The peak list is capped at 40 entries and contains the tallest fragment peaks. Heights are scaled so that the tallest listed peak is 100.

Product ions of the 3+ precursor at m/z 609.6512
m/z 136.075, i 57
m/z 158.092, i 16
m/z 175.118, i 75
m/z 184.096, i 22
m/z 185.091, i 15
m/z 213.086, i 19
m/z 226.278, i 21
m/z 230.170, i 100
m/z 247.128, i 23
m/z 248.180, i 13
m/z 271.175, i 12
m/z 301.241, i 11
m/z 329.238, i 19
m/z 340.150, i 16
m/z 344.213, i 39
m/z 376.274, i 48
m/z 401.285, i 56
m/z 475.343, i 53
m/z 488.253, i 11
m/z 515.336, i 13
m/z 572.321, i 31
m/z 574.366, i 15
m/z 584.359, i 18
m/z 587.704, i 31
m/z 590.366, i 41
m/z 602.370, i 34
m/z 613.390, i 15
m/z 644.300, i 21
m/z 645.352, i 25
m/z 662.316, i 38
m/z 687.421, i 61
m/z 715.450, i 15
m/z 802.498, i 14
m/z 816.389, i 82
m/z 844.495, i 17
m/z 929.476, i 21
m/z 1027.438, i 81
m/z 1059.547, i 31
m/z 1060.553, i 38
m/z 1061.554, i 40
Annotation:
136.075: imm. Y
230.170: cleaved tag
344.213: y4++
376.274: y1+
475.343: y2+
488.253: b2+
590.366: y3+
644.300: b4-H2O+
662.316: b4+
687.421: y4+
1027.438: b7+
Call: (+229.16)-EESSYSDIPDVK(+229.16)
How sure: secure, 99%
Modifications: a TMT 6/10/11-plex tag on the N-terminus and a TMT 6/10/11-plex tag on K12; Elemental formula: C74[13C]8H129N15[15N]2O29; Mass error: -1.8 ppm; Intensity explained: 42%; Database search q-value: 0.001; From protein: Volume-regulated anion channel subunit LRRC8A (LRRC8A, Q8IWT6); Residues: 358-369; Taxon: Homo sapiens; Neutral mass: 1825.932 Da; Residues whose order the peaks leave open: E1-E2, Y5-D7

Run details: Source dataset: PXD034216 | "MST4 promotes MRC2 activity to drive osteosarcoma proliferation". Source organism: Homo sapiens. Sample details: strain: SaOS-2; material: osteosarcoma cells; tmt mix: MST4 overexpression and empty vector control, three replicates each. The digest was prepared with trypsin. Which instrument and fragmentation? Orbitrap Fusion and HCD.